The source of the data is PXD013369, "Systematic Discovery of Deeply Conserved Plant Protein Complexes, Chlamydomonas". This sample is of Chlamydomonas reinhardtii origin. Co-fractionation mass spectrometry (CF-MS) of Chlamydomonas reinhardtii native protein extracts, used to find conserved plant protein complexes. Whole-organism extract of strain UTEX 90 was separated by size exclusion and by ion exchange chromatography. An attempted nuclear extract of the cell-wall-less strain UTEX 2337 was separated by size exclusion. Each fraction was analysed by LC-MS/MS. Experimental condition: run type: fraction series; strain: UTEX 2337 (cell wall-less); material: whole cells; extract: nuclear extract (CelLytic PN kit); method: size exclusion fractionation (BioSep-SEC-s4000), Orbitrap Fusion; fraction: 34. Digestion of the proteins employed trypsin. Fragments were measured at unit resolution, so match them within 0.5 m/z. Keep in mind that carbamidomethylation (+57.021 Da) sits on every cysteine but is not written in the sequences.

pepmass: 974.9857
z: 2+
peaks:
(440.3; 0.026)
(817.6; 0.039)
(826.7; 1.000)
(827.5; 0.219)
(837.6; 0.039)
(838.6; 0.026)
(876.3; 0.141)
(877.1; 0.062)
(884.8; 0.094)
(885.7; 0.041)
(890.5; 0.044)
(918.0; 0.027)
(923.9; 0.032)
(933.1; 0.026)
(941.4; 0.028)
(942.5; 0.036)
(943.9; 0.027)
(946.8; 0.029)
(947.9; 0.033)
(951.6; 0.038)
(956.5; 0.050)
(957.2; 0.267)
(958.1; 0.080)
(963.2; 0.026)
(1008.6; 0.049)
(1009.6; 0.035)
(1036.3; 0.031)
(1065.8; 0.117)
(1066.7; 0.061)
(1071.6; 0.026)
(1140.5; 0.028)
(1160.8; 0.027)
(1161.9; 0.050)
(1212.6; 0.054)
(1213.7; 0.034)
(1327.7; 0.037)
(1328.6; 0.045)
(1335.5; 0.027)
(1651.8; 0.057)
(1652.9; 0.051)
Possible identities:
1. VVVPQVDGFGNPLDMSFK (90%)
Modifications: none
Elemental formula: C89H137N21O26S
Theoretical neutral mass: 1947.9764 Da
Mass error: -10.0 ppm
Bond coverage: 7 of 17
Observed mass: 1947.957 Da
Order not shown by the fragments: P4-V6, G8-F9, P12-K18
Interpreted peaks: 826.7 is y15++, 876.3 is y16++, 1651.8 is y15, 1212.6 is y11, 1652.9 is y15 M+1, 1008.6 is y9, 837.6 is y7, 951.6 is y8, 1327.7 is y12, 1009.6 is y9 M+1, 1213.7 is y11 M+1, 838.6 is y7 M+1